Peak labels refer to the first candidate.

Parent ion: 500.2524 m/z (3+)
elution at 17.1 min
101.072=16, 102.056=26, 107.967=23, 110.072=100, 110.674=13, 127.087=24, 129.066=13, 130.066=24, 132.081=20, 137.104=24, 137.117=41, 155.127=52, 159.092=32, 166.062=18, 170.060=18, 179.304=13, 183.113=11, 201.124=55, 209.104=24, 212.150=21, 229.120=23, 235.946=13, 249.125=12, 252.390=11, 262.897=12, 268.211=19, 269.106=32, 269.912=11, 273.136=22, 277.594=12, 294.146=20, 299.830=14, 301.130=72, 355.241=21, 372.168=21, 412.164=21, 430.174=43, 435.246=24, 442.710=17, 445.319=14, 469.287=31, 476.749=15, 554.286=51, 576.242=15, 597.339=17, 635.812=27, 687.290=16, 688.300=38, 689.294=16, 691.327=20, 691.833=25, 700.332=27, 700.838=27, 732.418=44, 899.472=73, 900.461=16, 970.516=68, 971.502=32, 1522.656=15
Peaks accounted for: y1 (155.127); y2 (268.211); y3 (355.241); y4 (469.287); y5 (597.339); y9 (899.472); y10 (970.516); y11^2+ (554.286); y12^2+ (635.812); y13^2+ (700.332); b2 (229.120); y1-18 (137.117); y10-18^2+ (476.749); y13-18^2+ (691.327); y13-17^2+ (691.833); a2 (201.124); int YHA (372.168); int EYH-18 (412.164); int EYH (430.174); Q immonium (101.072); E immonium (102.056); H immonium (110.072); y13^2+ iso1 (700.838)
Likeliest peptide: VEYHAGGSTQNSIK(+8), 0.99
Mods: a heavy SILAC label on K14
Formula: C57[13C]6H99N17[15N]2O23
Bonds covered: 10 of 13
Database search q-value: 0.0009
Protein match: Adenosine kinase (ADK, P55263)
Species: Homo sapiens
Measured neutral mass: 1497.735 Da
Residues the ladder does not order: G6-T9

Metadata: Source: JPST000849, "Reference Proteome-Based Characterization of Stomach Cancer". The sample analysed here came from Homo sapiens. Sample conditions: strain: MKN-74; material: cells; health: stomach cancer; fraction: fraction 7. Peptides were produced with trypsin as the protease. The peptide ions were fragmented by HCD; the mass spectrometer was Q Exactive.